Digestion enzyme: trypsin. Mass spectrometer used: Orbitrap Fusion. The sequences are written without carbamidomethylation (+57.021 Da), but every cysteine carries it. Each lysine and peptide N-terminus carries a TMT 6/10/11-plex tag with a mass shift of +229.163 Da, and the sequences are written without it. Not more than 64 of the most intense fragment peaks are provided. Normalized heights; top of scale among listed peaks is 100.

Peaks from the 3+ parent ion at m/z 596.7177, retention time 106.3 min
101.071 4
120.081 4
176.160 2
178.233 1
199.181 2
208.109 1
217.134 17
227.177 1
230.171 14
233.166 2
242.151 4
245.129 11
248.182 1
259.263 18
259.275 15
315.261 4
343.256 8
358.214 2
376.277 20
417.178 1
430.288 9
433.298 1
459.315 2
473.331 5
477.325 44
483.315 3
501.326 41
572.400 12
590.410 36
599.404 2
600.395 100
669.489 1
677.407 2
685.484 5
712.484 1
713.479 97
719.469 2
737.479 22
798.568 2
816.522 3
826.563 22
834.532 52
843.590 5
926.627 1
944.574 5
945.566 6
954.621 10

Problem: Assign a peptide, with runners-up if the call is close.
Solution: ISAVLLQPFLTK [almost certain]

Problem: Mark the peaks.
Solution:
376.277  y1
477.325  y2
590.410  y3
737.479  y4
834.532  y5
343.256  b1
430.288  b2
501.326  b3
600.395  b4
713.479  b5
826.563  b6
954.621  b7
459.315  y2-H2O
572.400  y3-H2O
719.469  y4-H2O
816.522  y5-H2O
944.574  y6-H2O
945.566  y6-NH3
483.315  b3-H2O
315.261  a1
473.331  a3
685.484  a5
798.568  a6
926.627  a7
199.181  internal LL-CO
217.134  internal PF-CO
227.177  internal LL
242.151  internal LQ
245.129  internal PF
358.214  internal PFL
101.071  immonium Q
120.081  immonium F
230.171  whole tag

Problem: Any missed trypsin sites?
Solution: No missed sites.

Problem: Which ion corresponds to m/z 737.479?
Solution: m/z 737.479, ion y4, the last 4 residues (FLTK), charge 1+.